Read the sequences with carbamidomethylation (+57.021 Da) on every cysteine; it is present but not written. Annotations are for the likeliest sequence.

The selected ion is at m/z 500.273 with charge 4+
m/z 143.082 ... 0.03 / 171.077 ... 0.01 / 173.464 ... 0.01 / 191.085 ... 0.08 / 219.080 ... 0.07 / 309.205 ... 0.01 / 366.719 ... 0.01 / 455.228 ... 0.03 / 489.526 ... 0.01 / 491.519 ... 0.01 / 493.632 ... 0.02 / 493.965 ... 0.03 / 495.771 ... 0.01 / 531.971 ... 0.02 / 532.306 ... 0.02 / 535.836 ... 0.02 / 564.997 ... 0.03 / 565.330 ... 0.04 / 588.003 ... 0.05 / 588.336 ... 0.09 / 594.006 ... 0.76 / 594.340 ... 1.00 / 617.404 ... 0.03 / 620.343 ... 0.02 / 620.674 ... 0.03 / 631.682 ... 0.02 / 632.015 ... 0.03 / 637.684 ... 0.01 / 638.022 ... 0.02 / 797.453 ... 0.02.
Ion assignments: y5 at 617.404, y5²⁺ at 309.205, y6²⁺ at 366.719, y9²⁺ at 535.836, y13³⁺ at 493.632, y14²⁺ at 797.453, y14³⁺ at 531.971, y15³⁺ at 564.997, y16³⁺ at 594.006, y17³⁺ at 637.684, b2 at 219.080, a2 at 191.085, parent-H2O⁴⁺ at 495.771, y13³⁺ isotope at 493.965, y14³⁺ isotope at 532.306, y15³⁺ isotope at 565.330, y16³⁺ isotope at 594.340, y17³⁺ isotope at 638.022
Proposed peptides: {"SMSVDLSHAPLKDPLLFK": "90%"}
Modifications: none
Theoretical neutral mass: 1997.0656 Da
Matched intensity: 87%
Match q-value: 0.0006
Protein match: Bridge-like lipid transfer protein family member 3B (Bltp3b, A2RSJ4)

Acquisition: Origin (species): Mus musculus. Cross-linking mass spectrometry with the MS-cleavable cross-linker DSSO was used to map protein-protein interactions and complex architecture in synaptosome and microsome fractions from mouse hippocampus and cerebellum. Each preparation was fractionated by strong cation exchange and the later, higher-charged fractions were analysed by LC-MS. Sample conditions: run type: fraction series; strain: C57BL/6; material: cerebellum; extract: synaptosome fraction; treatment: DSSO cross-linking; fraction: SCX fraction 17. Proteolysis: trypsin. Run on LTQ Orbitrap Elite, fragmented with CID.